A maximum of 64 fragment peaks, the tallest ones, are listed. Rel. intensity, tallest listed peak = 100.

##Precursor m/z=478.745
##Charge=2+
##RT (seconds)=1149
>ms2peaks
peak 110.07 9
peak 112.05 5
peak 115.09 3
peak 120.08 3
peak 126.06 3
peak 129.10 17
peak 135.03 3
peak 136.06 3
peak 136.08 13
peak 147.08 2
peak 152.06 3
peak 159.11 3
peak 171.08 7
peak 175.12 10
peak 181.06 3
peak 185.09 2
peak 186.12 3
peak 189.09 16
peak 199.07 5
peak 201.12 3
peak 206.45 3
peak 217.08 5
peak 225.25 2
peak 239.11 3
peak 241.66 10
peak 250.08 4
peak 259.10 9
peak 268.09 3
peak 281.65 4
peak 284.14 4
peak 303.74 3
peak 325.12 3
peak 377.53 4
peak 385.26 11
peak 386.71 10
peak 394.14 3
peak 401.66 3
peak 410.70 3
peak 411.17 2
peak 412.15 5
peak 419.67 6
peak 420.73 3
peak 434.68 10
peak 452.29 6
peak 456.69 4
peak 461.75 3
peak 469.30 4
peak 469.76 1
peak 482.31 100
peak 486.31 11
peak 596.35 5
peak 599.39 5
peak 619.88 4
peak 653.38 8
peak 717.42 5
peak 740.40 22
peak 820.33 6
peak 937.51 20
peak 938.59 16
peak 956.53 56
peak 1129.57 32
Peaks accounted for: 175.12 is y1+ | 385.26 is y3+ | 482.31 is y4+ | 241.66 is y4++ | 596.35 is y5+ | 653.38 is y6+ | 740.40 is y7+ | 217.08 is b2+ | 199.07 is b2-H2O+ | 189.09 is a2+ | 259.10 is int(SGN)
Likeliest peptide: ESSGNPPLR
Estimated confidence: 99%
Runners-up: none
Mods: none
Molecular formula: C39H65N13O15
Theoretical neutral mass: 955.4723 Da
Matched intensity: 37%
Bond coverage: 6 of 8
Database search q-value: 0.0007
From protein: Rho-related BTB domain-containing protein 3 (RHOBTB3, O94955)
Species: Homo sapiens
Measured neutral mass: 955.475 Da
Stretches of unproven order: E1-S2, P7-L8

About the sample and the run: Species: Homo sapiens. No protease digestion was performed before the peptides were measured. Data acquired on Orbitrap Ascend.